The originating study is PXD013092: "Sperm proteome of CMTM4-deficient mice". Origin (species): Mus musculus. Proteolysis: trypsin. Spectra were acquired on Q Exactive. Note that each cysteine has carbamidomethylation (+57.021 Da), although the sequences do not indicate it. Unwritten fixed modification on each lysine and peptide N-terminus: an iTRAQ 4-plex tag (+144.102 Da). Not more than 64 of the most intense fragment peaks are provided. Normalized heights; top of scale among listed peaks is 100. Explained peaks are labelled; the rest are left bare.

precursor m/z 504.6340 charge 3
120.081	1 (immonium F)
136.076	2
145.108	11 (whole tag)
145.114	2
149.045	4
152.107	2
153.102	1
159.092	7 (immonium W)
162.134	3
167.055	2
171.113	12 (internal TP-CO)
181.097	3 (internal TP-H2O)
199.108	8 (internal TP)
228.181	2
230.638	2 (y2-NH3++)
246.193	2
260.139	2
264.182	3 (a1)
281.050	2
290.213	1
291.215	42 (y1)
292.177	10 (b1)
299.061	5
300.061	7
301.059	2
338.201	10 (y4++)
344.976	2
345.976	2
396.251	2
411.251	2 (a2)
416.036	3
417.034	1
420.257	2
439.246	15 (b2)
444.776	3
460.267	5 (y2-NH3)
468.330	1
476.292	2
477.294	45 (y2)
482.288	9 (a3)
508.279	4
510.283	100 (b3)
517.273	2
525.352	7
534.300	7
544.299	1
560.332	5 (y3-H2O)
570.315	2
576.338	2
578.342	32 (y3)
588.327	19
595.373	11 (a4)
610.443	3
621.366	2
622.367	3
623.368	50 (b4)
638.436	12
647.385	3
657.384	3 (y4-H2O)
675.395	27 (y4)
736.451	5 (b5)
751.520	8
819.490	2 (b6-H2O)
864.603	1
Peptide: FFALLTPTWK
P(correct): 99%
Mods: only the fixed ones; Calculated mass: 1510.8792 Da; Precursor mass error: +0.7 ppm; Intensity explained: 76%; Bonds covered: 9 of 9; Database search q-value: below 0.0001; Protein match: Acrosin-binding protein (Acrbp, Q3V140); Location: 45-54; Precursor neutral mass: 1510.880 Da; Order not shown by the fragments: none